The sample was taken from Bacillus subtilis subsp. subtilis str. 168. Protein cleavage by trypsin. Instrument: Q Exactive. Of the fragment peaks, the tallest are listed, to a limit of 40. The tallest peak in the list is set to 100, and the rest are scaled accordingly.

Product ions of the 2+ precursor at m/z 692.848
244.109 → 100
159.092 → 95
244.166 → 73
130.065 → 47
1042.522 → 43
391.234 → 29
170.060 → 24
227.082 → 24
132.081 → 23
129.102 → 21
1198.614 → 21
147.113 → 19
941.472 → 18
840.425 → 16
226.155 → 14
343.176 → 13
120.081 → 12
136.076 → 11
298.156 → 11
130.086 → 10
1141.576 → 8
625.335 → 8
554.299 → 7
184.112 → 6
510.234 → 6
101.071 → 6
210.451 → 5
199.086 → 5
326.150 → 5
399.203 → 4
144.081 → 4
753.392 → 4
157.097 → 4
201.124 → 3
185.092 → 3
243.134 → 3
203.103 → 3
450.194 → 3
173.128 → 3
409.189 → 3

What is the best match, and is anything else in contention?
  WGVTTSQAYFPK (firm)

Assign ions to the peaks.
b(2) at 244.11; imm. W at 159.09; y(2) at 244.17; y(9) at 1042.52; y(3) at 391.23; y(1)-H2O at 129.10; y(11) at 1198.61; y(1) at 147.11; y(8) at 941.47; y(7) at 840.43; y(2)-H2O at 226.16; b(3) at 343.18; imm. F at 120.08; imm. Y at 136.08; y(1)-NH3 at 130.09; y(5) at 625.34; y(4) at 554.30; internal QAYF at 510.23; imm. Q at 101.07; y(6) at 753.39; internal GV at 157.10; internal VT at 201.12; internal TT-H2O at 185.09; internal TT at 203.10; internal VT-CO at 173.13

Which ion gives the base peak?
You are looking at b(2) at m/z 244.109, which corresponds to the first 2 residues (WG), charge 1+.